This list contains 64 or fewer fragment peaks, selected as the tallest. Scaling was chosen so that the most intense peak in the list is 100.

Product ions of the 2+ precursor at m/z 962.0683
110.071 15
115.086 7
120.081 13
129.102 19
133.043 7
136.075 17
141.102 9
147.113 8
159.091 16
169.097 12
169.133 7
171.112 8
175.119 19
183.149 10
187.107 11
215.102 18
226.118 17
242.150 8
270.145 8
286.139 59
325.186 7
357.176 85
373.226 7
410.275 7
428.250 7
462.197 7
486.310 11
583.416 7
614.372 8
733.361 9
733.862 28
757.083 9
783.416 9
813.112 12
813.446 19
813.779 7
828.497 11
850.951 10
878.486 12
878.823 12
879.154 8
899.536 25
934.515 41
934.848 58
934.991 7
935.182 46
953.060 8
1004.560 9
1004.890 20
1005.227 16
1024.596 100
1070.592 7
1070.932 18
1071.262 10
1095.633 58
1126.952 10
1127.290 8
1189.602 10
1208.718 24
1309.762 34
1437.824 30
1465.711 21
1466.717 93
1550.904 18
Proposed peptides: {"KLMIQTLAPLGC(+57.02)LPIVR": "90%"}
Modifications: carbamidomethylation on C12 | Elemental formula: C87H155N23O21S2 | Matched intensity: 29% | Cleavages seen: 7 of 16 | Order not shown by the fragments: K1-M3, P9-V16
Peak assignments: {"imm C(cam)": 133.04, "y(1)": 175.12, "b(3)": 373.23, "b(4)": 486.31, "b(5)": 614.37, "b(7)": 828.50, "b(8)": 899.54, "parent-18^2+": 953.06, "y(9)": 1024.60, "y(10)": 1095.63, "y(11)": 1208.72, "y(12)": 1309.76, "y(13)": 1437.82, "y(14)": 1550.90}

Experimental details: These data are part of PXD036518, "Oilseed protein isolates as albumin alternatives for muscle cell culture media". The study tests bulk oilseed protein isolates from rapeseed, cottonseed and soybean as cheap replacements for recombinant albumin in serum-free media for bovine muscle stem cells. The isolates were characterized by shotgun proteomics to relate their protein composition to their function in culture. Conditions of this sample: organism: Brassica napus; material: rapeseed protein isolate; extract: alkaline extraction, acid precipitation, soluble at pH 7.2, ultrafiltration 3 kDa. The digestion used trypsin. Acquisition details: instrument Orbitrap Exploris 480, fragmentation HCD.